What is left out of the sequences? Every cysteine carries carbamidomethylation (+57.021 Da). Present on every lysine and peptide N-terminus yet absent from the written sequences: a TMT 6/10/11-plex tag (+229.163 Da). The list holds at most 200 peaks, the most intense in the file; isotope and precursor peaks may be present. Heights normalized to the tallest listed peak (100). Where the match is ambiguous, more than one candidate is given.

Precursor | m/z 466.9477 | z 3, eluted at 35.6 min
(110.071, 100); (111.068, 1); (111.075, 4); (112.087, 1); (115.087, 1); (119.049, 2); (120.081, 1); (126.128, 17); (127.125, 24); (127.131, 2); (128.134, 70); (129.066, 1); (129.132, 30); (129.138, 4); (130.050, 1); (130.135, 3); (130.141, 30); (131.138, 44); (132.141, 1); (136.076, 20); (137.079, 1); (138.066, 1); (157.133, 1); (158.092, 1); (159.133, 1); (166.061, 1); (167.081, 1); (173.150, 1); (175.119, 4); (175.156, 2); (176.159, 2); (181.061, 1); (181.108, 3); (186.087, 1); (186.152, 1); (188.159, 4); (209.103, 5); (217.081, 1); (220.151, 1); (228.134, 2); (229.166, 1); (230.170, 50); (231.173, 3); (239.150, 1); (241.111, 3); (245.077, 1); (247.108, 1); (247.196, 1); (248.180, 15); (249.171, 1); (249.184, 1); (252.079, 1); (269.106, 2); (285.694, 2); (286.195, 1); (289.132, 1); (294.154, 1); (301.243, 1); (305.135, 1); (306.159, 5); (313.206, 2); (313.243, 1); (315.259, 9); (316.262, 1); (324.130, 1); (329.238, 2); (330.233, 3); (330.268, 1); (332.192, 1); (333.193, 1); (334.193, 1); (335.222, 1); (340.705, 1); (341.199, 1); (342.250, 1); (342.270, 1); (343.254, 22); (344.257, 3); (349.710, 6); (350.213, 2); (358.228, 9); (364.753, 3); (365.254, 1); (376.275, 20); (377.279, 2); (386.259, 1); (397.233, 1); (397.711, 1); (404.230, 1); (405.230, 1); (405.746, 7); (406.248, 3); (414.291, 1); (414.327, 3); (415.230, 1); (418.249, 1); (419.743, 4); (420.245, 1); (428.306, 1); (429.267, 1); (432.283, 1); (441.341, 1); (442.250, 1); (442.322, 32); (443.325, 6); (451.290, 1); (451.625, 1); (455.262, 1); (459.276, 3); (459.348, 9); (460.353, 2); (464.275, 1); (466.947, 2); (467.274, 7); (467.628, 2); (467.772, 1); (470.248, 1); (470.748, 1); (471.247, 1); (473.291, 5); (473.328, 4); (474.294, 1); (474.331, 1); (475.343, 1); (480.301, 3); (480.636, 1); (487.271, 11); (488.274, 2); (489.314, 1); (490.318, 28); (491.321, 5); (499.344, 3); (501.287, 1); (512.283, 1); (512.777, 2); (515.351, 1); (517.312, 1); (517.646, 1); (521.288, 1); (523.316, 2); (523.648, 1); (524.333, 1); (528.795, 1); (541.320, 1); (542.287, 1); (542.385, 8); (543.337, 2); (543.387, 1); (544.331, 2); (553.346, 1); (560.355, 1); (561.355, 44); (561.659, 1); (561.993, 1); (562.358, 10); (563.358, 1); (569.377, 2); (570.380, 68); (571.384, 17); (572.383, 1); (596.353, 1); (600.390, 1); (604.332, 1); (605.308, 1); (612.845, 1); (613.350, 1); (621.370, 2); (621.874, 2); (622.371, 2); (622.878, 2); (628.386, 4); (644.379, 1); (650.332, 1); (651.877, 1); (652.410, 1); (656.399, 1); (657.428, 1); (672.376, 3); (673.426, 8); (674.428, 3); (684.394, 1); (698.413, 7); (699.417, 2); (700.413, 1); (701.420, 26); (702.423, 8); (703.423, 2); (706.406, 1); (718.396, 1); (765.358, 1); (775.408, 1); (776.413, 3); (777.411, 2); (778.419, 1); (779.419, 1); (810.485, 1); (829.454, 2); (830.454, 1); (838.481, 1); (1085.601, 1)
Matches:
* IVQMHANK | 99%
Formula: C56[13C]8H109N15[15N]2O15S
Precursor error: -0.4 ppm
Backbone bonds with an ion: 7 of 7
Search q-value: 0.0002
Neutral mass: 1397.821 Da
Order not fixed by the main ion series: none
Ions assigned: 110.07: imm(H); 128.13: reporter; 570.38: b3; 230.17: intact tag; 561.36: y3; 131.14: reporter; 442.32: b2; 130.14: reporter; 129.13: reporter; 490.32: y2; 701.42: b4; 127.13: reporter; 343.25: b1; 376.28: y1; 126.13: reporter; 571.38: b3 M+1; 562.36: y3 M+1; 315.26: a1; 702.42: b4 M+1; 542.39: a3; 673.43: a4; 698.41: y4; 349.71: y4(2+); 443.33: b2 M+1; 473.29: y2-NH3; 209.10: int(HA); 491.32: y2 M+1; 111.08: imm(H) M+1; 419.74: b5(2+); 129.14: reporter; 231.17: intact tag M+1; 241.11: int(MH-CO); 674.43: a4 M+1; 130.14: reporter; 181.11: int(HA-CO); 344.26: b1 M+1; 414.33: a2; 377.28: y1 M+1; 127.13: reporter; 350.21: y4(2+) M+1; 466.95: prec(3+); 699.42: y4 M+1; 829.45: y5; 269.11: int(MH); 544.33: y3-NH3; 228.13: int(VQ); 703.42: b4 M+2; 684.39: b4-NH3; 132.14: reporter M+1; 543.39: a3 M+1; 420.25: b5(2+) M+1; 158.09: int(AN-CO); 572.38: b3 M+2; 470.75: y6-NH3(2+); 838.48: b5; 810.49: a5; 316.26: a1 M+1; 474.29: y2-NH3 M+1; 341.20: y4-NH3(2+); 563.36: y3 M+2; 455.26: b6(2+); 186.09: int(AN); 528.80: y7(2+); 415.23: y5(2+); 830.45: y5 M+1; 512.28: b7(2+); 471.25: y6-NH3(2+) M+1

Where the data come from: Digestion enzyme: trypsin.